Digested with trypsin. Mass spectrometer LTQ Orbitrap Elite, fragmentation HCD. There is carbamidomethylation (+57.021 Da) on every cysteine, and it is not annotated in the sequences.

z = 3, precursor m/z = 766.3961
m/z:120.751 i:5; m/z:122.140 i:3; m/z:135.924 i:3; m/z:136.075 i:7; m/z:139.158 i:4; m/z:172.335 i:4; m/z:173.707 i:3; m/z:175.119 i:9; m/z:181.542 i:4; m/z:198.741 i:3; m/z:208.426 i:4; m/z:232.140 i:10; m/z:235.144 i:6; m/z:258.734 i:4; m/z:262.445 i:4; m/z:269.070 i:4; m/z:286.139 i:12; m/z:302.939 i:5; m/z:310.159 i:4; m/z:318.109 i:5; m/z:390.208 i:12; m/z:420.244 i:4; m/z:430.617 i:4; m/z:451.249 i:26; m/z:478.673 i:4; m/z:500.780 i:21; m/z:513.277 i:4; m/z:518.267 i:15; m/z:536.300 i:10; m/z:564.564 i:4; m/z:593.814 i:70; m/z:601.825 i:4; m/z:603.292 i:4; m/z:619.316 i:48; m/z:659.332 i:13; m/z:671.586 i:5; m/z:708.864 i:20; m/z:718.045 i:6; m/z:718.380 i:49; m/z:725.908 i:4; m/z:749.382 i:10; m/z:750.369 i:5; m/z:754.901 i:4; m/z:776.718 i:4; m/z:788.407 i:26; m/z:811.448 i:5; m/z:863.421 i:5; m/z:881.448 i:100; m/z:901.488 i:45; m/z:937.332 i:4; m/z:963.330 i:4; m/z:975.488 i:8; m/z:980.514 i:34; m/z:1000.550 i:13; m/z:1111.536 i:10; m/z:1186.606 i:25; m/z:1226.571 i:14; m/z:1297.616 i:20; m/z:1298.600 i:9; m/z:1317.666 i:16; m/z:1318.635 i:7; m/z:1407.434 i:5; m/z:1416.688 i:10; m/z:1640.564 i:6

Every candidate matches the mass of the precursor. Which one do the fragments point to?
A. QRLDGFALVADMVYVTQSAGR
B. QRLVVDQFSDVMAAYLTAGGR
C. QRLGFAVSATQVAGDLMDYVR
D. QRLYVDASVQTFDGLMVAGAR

QRLDGFALVADMVYVTQSAGR (A).

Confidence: very strong
Fragment annotation: 136.075 [imm Y], 175.119 [y(1)], 232.140 [y(2)], 286.139 [LDG internal], 310.159 [y(6)^2], 318.109 [ADM internal], 390.208 [y(4)], 451.249 [b(8)^2], 500.780 [b(9)^2], 513.277 [b(4)], 518.267 [y(5)], 536.300 [b(10)^2], 593.814 [b(11)^2], 619.316 [y(6)], 659.332 [b(12)^2], 708.864 [b(13)^2], 718.380 [y(7)], 788.407 [b(7)], 863.421 [y(8)-H2O], 881.448 [y(8)], 901.488 [b(8)], 980.514 [y(9)], 1000.550 [b(9)], 1111.536 [y(10)], 1186.606 [b(11)], 1226.571 [y(11)], 1297.616 [y(12)], 1317.666 [b(12)]